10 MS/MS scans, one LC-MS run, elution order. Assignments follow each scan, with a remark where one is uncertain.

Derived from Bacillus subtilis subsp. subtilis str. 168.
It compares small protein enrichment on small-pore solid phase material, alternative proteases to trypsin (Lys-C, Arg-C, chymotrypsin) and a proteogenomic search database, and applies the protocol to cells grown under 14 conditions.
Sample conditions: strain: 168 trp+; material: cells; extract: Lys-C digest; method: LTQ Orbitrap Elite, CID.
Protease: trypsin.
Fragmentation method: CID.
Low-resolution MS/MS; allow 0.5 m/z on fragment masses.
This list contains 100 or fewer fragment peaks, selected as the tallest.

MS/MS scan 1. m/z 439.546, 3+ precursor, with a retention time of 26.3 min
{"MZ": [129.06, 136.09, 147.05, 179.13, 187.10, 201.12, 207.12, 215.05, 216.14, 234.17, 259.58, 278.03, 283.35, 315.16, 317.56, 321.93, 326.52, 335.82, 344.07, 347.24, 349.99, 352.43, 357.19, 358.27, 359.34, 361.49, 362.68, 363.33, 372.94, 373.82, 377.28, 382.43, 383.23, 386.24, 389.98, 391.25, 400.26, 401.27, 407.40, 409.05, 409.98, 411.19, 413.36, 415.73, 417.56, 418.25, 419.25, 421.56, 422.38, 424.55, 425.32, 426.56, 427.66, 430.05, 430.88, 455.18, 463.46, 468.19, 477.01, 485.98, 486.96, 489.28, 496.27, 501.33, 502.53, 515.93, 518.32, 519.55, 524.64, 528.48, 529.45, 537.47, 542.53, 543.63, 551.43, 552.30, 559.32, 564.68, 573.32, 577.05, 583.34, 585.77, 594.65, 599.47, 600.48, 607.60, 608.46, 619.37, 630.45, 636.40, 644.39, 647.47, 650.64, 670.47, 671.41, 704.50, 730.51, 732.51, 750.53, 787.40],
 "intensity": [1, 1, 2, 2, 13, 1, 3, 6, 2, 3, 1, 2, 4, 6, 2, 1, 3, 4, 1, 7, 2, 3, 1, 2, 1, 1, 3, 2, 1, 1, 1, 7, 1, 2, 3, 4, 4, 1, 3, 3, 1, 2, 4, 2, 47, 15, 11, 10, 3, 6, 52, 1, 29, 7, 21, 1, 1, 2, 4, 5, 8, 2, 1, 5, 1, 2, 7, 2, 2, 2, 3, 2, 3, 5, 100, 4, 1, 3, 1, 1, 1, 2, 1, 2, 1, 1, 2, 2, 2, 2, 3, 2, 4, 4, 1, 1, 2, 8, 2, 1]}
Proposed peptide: GWHDSSEK[+43.0058]ISK (prob. 40%)
Marked peaks:
y1	147.05
y2	234.17
b6++	335.82
y3	347.24
b7++	400.26
y4	518.32
y9++	537.47
y5	647.47

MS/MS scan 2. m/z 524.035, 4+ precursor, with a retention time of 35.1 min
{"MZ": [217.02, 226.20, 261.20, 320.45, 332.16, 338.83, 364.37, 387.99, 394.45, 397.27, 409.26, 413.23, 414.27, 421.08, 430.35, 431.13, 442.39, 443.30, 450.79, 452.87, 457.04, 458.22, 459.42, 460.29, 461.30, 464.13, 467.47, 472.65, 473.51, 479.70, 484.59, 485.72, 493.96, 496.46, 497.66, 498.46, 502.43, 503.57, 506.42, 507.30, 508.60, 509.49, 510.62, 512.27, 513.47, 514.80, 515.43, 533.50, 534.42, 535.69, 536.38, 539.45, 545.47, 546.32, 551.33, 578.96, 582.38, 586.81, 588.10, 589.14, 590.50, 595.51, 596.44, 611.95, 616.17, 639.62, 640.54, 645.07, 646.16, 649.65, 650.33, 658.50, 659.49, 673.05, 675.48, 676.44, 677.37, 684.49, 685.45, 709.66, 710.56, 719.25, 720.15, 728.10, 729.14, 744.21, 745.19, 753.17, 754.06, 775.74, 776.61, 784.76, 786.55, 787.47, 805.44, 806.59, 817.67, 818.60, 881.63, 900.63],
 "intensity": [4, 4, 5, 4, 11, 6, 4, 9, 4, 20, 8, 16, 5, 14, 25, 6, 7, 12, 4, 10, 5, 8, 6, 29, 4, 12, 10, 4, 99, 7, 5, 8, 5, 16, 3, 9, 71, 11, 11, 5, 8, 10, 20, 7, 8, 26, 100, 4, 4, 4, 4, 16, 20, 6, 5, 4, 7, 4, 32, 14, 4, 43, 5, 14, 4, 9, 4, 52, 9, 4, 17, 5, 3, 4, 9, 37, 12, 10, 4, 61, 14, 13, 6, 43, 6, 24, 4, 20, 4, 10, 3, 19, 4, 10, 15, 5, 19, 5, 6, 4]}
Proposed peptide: [+43.0058]-NRVILSHRAVVESEQANK (prob. 80%)
Marked peaks:
y2	261.20
y3	332.16
b3	413.23
b3 13C	414.27
y4-NH3	443.30
y8++	452.87
y4	460.29
y4 13C	461.30
b12+++	473.51
y9++	502.43
b8++	510.62
b10++	595.51
b11++	645.07
y6	676.44
y6 13C	677.37
y12++	684.49
b12++	709.66
y13++	728.10
b13++	753.17
y14++	784.76
y7	805.44
y7 13C	806.59
b14++	817.67

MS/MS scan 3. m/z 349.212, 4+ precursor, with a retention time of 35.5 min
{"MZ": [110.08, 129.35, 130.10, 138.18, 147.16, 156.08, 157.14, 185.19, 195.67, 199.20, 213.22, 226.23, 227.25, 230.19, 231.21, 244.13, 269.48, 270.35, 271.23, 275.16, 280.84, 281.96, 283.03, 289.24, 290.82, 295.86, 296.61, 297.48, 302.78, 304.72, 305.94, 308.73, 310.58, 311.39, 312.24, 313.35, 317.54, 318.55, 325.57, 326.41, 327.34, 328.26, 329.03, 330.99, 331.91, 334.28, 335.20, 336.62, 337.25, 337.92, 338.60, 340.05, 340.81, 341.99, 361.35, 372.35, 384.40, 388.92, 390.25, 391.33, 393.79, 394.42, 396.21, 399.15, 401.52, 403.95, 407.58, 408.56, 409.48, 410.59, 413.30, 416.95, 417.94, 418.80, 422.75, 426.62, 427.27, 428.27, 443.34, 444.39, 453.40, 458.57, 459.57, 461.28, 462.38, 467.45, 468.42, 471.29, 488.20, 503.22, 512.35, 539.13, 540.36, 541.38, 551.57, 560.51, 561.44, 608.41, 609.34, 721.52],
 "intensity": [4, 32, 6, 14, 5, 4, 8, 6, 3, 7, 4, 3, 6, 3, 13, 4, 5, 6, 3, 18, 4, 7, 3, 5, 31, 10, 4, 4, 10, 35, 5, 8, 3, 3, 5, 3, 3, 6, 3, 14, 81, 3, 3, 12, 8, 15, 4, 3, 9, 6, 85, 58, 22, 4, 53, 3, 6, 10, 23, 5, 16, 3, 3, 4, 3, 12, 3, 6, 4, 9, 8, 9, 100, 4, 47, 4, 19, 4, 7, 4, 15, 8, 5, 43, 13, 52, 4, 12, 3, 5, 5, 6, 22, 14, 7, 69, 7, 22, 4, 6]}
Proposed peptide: [+43.0058]-IRASHILVADKK (prob. 80%)
Marked peaks:
immonium H	110.08
y2++	138.18
y1	147.16
y4++	231.21
y2	275.16
b5++	304.72
y8+++	308.73
y6++	337.25
b6++ or y10+++	361.35
b3	384.40
y3	390.25
y3 13C	391.33
y7++	393.79
b7++	417.94
y8-H2O++ or b4-H2O	453.40
y4	461.28
b8++	467.45
b4	471.29
b10++ or y5	560.51
b5	608.41
b5 13C	609.34
b6	721.52

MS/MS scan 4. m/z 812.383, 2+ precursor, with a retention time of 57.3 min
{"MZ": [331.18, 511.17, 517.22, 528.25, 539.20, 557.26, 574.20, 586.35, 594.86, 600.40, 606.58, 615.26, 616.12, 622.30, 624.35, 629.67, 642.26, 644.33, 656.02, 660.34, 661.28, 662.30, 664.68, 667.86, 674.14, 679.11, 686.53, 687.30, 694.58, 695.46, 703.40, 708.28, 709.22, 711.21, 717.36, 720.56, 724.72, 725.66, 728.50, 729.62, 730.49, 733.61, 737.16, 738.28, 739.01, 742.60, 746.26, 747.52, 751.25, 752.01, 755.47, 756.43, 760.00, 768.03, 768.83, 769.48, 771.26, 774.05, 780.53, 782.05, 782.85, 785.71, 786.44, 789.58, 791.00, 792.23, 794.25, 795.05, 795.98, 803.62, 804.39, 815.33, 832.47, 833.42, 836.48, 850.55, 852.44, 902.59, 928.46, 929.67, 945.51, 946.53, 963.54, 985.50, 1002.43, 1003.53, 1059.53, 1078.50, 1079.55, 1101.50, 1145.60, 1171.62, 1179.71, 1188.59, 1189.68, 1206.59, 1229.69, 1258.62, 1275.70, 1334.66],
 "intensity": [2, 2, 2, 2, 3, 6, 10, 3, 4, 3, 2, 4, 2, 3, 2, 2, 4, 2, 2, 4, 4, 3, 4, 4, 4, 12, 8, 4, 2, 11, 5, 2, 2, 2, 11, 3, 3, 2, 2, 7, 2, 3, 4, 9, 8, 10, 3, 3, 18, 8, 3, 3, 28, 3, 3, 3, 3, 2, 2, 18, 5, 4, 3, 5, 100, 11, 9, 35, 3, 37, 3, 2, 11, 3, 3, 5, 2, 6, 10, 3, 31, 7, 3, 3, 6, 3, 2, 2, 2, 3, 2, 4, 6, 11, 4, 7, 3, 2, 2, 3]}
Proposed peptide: [+43.0058]-FVKREEIGGESNES (prob. 70%); alternatively FVK[+43.0058]REEIGGESNES (prob. 15%)
Same sequence; the site is what is uncertain.
Protein: Large ribosomal subunit protein uL16 (rplP, P14577); Residues: 131-144
Marked peaks (best match):
y3-H2O	331.18
b4-NH3	557.26
b4	574.20
y6	622.30
y7	679.11
b12++	695.46
b5	703.40
y13++	717.36
b13++	760.00
precursor-H2O++	803.62
b6-NH3	815.33
b6	832.47
b6 13C	833.42
b7-NH3	928.46
b7	945.51
b7 13C	946.53
b8-NH3	985.50
b8	1002.43
b8 13C	1003.53
b9	1059.53
b10-NH3	1171.62
b10	1188.59
b10 13C	1189.68
y11	1206.59
b11-NH3	1258.62
b11	1275.70
y12	1334.66

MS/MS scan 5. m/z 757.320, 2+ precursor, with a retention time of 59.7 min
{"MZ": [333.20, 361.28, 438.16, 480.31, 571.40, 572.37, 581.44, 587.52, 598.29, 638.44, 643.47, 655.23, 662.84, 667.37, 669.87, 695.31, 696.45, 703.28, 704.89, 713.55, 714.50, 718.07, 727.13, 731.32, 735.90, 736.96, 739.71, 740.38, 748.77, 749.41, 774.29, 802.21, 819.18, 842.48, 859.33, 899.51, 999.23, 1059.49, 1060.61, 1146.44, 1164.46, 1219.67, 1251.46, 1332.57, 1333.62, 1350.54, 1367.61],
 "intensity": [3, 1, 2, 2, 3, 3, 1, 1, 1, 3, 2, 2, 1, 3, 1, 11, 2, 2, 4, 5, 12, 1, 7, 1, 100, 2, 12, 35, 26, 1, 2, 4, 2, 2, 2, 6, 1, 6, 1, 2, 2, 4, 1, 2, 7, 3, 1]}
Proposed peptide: [+43.0058]-HNC[+57.0215]C[+57.0215]GFGGTFSVK (prob. 90%)
Chemical formula: C63H92N20O20S2; Protein: Lactate utilization protein A (lutA, O07020); Residues: 168-180; Residues whose order the peaks leave open: G8-T9, S11-V12
Marked peaks:
y3	333.20
b3-NH3	438.16
y4	480.31
y6	638.44
b5-NH3	655.23
y12++	667.37
y7	695.31
y7 13C	696.45
b6-NH3	802.21
b6	819.18
y8	842.48
y9	899.51
y10	1059.49
y10 13C	1060.61
y11	1219.67
y12	1333.62
b12-NH3	1350.54
b12	1367.61

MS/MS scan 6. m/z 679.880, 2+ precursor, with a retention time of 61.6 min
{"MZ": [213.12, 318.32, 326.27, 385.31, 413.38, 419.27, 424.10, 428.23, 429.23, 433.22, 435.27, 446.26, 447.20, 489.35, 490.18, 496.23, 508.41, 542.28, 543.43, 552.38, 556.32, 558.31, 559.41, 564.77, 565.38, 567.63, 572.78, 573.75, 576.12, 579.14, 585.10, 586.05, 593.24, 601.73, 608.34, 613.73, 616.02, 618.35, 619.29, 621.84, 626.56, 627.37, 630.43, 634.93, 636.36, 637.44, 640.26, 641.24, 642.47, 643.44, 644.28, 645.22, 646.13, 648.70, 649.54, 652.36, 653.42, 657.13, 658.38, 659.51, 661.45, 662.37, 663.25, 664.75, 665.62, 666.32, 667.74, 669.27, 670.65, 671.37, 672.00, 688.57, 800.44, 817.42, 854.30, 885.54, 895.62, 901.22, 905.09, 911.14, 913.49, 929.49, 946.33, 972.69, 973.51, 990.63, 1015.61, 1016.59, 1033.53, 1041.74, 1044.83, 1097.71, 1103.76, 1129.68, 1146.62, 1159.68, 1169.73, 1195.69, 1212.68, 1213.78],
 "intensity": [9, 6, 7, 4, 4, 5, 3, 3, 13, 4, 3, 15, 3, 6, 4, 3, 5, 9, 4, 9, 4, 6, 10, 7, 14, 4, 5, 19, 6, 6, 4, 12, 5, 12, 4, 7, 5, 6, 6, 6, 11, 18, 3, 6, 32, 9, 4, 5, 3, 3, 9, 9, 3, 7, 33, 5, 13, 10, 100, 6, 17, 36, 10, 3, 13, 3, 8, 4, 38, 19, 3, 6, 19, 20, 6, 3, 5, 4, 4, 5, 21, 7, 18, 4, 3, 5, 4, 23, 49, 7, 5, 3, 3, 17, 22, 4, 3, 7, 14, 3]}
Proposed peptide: VLISEEEIQK[+43.0058]K (prob. 90%)
Chemical formula: C59H103N15O21; Protein: Hypoxanthine-guanine phosphoribosyltransferase (hprT, P37472); Residues: 9-19; Residues whose order the peaks leave open: V1-L2
Marked peaks:
b2	213.12
y2	318.32
b3	326.27
a4	385.31
b4	413.38
y3-H2O	428.23
y3-NH3	429.23
y3	446.26
y3 13C	447.20
b5	542.28
b5 13C	543.43
y4	559.41
y9++	573.75
b6-H2O	653.42
precursor-H2O++	670.65
b7	800.44
y6	817.42
a8	885.54
b8	913.49
y7-NH3	929.49
y8-H2O	1015.61
y8-NH3	1016.59
y8	1033.53
y9-NH3	1129.68
y9	1146.62
b10-NH3	1195.69
b10	1212.68
b10 13C	1213.78

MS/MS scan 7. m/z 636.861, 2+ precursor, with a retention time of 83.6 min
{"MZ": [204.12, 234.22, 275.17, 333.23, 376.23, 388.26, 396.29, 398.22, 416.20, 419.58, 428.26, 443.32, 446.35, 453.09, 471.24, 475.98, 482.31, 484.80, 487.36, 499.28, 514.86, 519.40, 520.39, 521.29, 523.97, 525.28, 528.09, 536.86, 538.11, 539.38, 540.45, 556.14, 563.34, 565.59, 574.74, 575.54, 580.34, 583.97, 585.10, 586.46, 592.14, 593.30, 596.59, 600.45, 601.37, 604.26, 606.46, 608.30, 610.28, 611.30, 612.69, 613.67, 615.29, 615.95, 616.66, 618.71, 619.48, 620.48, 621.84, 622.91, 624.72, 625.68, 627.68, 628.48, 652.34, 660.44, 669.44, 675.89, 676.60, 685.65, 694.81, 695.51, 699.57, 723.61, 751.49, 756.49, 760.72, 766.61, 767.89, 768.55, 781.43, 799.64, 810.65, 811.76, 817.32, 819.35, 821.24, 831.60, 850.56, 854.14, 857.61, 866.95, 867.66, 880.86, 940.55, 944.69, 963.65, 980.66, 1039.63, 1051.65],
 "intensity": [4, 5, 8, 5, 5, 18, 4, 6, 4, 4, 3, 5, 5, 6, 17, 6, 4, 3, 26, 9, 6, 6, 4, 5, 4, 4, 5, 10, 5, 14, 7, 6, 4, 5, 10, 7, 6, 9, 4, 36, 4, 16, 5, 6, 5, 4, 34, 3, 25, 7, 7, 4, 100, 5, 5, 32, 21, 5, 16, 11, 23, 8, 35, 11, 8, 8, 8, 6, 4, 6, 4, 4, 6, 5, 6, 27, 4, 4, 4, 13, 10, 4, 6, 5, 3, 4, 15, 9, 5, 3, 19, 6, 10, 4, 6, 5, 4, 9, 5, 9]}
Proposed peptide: EDK[+43.0058]TGLVVLAGK (prob. 75%); alternatively [+43.0058]-EDKTGLVVLAGK (prob. 10%)
Same sequence; the site is what is uncertain.
Protein: Aconitate hydratase A (citB, P09339); Residues: 775-786
Marked peaks (best match):
y2	204.12
y3	275.17
y4 or a3	388.26
b3-H2O	398.22
b3	416.20
y5	487.36
b4-H2O	499.28
y6	586.46
precursor-H2O++	627.68
b6-H2O	669.44
y7	699.57
y8	756.49
y9	857.61
b9-H2O	980.66
b10-H2O	1051.65

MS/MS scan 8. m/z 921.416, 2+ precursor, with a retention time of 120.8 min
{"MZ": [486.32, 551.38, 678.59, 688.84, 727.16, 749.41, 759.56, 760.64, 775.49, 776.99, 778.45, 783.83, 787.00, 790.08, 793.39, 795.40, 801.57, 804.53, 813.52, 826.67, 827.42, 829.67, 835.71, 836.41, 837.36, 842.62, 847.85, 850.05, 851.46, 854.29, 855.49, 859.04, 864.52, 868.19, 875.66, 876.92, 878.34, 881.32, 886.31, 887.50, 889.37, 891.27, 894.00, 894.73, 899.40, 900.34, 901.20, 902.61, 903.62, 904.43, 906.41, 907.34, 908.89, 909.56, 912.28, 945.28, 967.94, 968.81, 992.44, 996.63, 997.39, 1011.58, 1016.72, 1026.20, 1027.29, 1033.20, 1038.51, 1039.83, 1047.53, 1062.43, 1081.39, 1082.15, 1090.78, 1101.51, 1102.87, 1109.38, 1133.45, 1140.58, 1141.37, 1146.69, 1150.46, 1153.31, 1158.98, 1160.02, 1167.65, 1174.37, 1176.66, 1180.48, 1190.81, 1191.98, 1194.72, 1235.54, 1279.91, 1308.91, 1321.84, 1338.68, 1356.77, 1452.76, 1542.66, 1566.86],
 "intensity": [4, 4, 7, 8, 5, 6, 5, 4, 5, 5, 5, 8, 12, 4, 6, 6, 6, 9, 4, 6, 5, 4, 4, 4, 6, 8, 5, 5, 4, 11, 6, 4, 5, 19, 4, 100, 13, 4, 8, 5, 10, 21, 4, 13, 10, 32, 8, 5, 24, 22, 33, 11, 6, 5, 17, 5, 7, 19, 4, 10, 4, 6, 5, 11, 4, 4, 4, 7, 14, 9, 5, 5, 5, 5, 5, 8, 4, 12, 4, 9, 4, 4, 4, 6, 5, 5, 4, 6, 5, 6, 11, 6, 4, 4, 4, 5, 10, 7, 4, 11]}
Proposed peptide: [+43.0058]-VTVGFKEDQFEENWA (prob. 50%); alternatively VTVGFK[+43.0058]EDQFEENWA (prob. 40%)
Same sequence; the site is what is uncertain.
Protein: Uncharacterized protein YusI (yusI, O32175); Residues: 104-118
Marked peaks (best match):
y6-NH3	778.45
y6	795.40
b7	804.53
b14++	876.92
b8-NH3	902.61
y7-NH3	906.41
y7-NH3 13C	907.34
precursor-H2O++	912.28
y8	1038.51
b9	1047.53
y9	1167.65
b10-H2O	1176.66
b10	1194.72
b12	1452.76
b13	1566.86

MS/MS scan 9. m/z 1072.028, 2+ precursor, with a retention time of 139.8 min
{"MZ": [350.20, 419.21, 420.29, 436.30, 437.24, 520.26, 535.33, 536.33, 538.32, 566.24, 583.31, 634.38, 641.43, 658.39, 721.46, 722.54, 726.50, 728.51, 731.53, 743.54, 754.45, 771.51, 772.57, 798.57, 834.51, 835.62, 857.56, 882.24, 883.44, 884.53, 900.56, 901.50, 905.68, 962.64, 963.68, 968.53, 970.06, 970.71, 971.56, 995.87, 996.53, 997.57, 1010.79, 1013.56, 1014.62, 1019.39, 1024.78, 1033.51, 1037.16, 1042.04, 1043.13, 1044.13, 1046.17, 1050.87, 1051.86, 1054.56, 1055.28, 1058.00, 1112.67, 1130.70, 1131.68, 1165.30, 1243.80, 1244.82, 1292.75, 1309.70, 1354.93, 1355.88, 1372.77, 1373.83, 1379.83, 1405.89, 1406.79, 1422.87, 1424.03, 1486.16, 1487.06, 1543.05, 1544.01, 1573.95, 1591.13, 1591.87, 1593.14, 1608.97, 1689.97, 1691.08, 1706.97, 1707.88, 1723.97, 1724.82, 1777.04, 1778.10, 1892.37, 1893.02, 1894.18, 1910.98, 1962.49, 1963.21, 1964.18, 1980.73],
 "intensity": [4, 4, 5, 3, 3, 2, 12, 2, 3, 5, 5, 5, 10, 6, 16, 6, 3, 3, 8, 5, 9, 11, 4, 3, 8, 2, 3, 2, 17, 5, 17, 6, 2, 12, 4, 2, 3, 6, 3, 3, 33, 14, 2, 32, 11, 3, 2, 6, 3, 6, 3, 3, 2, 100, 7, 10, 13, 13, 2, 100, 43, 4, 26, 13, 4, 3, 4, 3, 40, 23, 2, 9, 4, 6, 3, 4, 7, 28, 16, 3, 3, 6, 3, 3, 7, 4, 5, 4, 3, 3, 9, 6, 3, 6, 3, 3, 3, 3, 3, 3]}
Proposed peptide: [+43.0058]-HADSFGIELPAGAISVDWSK (prob. 85%)
Chemical formula: C96H143N25O31; Protein: Dihydrolipoyl dehydrogenase (acoL, O34324); Residues: 61-80; Residues whose order the peaks leave open: A2-D3, P10-A11, W18-K20
Marked peaks:
y3	420.29
b4-H2O	436.30
y4	535.33
y4 13C	536.33
b5-H2O	583.31
y5	634.38
b6	658.39
y6	721.46
y6 13C	722.54
b7-NH3	754.45
b7	771.51
b7 13C	772.57
y7	834.51
y7 13C	835.62
b8-NH3	883.44
b8-NH3 13C	884.53
b8	900.56
b8 13C	901.50
y8	905.68
y9	962.64
y9 13C	963.68
b9	1013.56
b9 13C	1014.62
y11-H2O	1112.67
y11	1130.70
y11 13C	1131.68
y12	1243.80
y12 13C	1244.82
b13	1309.70
y13	1372.77
y13 13C	1373.83
b14	1422.87
b14 13C	1424.03
y15	1543.05
y15 13C	1544.01
b16	1608.97
y16	1689.97
y16 13C	1691.08
b17	1723.97
b17 13C	1724.82
y17	1777.04
y17 13C	1778.10
y19	1963.21
y19 13C	1964.18

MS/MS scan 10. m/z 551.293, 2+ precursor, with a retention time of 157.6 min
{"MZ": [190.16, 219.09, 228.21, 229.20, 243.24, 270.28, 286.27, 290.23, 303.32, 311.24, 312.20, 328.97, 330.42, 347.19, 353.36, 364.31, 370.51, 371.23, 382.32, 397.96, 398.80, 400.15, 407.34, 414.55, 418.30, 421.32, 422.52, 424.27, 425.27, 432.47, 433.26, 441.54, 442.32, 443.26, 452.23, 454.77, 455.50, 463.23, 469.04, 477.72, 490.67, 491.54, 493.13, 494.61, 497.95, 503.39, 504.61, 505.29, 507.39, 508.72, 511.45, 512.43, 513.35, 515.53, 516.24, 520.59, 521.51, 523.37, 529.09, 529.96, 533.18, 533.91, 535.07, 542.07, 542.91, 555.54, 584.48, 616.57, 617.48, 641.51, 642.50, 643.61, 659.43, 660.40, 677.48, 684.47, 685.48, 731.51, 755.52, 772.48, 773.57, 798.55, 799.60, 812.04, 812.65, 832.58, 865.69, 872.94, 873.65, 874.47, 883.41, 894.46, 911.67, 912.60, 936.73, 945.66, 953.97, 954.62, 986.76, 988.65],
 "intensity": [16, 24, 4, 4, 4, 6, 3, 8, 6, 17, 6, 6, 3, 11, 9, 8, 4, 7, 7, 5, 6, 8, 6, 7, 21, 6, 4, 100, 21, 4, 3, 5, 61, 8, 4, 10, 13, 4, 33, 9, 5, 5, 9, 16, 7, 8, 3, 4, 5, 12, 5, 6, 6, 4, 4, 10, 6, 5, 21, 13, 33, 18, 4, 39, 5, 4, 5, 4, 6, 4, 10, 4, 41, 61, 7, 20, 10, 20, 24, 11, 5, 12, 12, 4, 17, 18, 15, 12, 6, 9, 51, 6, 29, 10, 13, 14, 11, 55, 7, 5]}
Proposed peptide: [+43.0058]-LLTALEAGAAE (prob. 90%)
Chemical formula: C47H80N12O18; Protein: Probable flagellar assembly protein FliH (fliH, P23449); Residues: 198-208; Residues whose order the peaks leave open: none
Marked peaks:
y2	219.09
b2	270.28
y3	290.23
y4	347.19
b3-H2O	353.36
b3	371.23
y5	418.30
b4-H2O	424.27
b4-H2O 13C	425.27
b4	442.32
b4 13C	443.26
precursor-H2O++	542.07
b5	555.54
y7	660.40
b6	684.47
b6 13C	685.48
y8	731.51
b7	755.52
b8	812.65
y9	832.58
y10	945.66
b10	954.62